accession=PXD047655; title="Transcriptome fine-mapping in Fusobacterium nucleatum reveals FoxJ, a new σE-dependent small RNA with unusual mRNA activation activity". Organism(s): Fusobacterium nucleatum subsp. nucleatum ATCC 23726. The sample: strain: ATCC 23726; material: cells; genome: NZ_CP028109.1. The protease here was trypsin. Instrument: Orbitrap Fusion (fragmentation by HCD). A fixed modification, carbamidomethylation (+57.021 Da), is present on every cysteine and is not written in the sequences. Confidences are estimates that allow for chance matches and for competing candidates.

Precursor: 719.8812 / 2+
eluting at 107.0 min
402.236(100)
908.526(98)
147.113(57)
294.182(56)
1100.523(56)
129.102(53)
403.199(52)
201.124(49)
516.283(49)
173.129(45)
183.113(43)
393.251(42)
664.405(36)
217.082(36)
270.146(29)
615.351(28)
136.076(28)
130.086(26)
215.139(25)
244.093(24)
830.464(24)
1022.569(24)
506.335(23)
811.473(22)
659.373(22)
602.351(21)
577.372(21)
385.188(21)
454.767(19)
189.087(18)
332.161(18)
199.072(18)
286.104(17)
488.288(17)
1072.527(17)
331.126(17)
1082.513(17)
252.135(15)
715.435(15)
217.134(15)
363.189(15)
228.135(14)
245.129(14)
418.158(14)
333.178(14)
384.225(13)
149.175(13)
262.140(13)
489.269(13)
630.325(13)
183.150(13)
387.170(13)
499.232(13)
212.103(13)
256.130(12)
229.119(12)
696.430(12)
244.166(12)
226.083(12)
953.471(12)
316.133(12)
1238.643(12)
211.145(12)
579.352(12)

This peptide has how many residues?
13 residues in total.

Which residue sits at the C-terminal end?
Lysine, symbol K.

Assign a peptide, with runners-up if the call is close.
#1 ISSENPFSAIVFK (secure)

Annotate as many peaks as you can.
y1-H2O+ at 129.102; y1-NH3+ at 130.086; y1+ at 147.113; a2+ at 173.129; b2-H2O+ at 183.113; b2+ at 201.124; b3-H2O+ at 270.146; y2+ at 294.182; int(SEN) at 331.126; int(PFS) at 332.161; y3+ at 393.251; int(PFSA) at 403.199; int(SSEN) at 418.158; y8++ at 454.767; y4+ at 506.335; int(PFSAI) at 516.283; y5+ at 577.372; int(PFSAIV) at 615.351; y6+ at 664.405; y7+ at 811.473; y8+ at 908.526; y9+ at 1022.569; y11+ at 1238.643

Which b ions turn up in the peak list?
b2.